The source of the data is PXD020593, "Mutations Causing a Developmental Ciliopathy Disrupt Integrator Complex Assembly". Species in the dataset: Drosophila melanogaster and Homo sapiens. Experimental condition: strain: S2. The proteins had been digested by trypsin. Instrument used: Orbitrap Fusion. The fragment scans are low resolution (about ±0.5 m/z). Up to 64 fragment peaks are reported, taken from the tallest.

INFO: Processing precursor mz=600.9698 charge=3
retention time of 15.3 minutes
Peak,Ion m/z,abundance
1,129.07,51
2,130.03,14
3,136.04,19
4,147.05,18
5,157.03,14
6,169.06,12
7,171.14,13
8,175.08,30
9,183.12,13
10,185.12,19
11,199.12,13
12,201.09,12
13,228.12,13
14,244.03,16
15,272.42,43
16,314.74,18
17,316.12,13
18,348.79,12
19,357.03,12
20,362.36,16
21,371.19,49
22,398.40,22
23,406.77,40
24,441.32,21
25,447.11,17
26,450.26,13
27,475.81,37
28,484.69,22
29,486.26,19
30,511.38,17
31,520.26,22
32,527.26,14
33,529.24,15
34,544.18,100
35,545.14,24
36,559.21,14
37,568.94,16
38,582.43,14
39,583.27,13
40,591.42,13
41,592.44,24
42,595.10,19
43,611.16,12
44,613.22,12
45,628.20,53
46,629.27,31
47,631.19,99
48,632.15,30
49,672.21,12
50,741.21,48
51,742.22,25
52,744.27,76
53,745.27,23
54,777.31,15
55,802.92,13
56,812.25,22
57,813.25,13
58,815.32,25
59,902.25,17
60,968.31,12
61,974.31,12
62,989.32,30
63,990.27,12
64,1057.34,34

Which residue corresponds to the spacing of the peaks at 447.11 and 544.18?
A difference of 97.07 is observed; it matches proline (P), residue mass 97.05.

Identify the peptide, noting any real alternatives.
- DRGNANLASSALSPASNR (prob. 99%)

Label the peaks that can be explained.
y(1) = 175.08 | y(4) = 447.11 | y(5) = 544.18 | y(6) = 631.19 | y(6)^2+ = 316.12 | y(7) = 744.27 | y(8) = 815.32 | y(9) = 902.25 | y(10) = 989.32 | b(6) = 628.20 | b(6)^2+ = 314.74 | b(7) = 741.21 | b(7)^2+ = 371.19 | b(8) = 812.25 | b(8)^2+ = 406.77 | b(9)^2+ = 450.26 | b(11) = 1057.34 | b(11)^2+ = 529.24 | y(1)-H2O = 157.03 | y(6)-H2O = 613.22 | b(6)-NH3 = 611.16 | b(10)-H2O = 968.31 | b(10)-H2O^2+ = 484.69 | b(11)-H2O^2+ = 520.26 | a(2) = 244.03 | precursor-H2O^3+ = 595.10 | y(5) M+1 = 545.14 | y(6) M+1 = 632.15 | b(7) M+1 = 742.22 | y(7) M+1 = 745.27 | b(8) M+1 = 813.25 | y(10) M+1 = 990.27

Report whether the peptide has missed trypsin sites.
n = 1; after R2.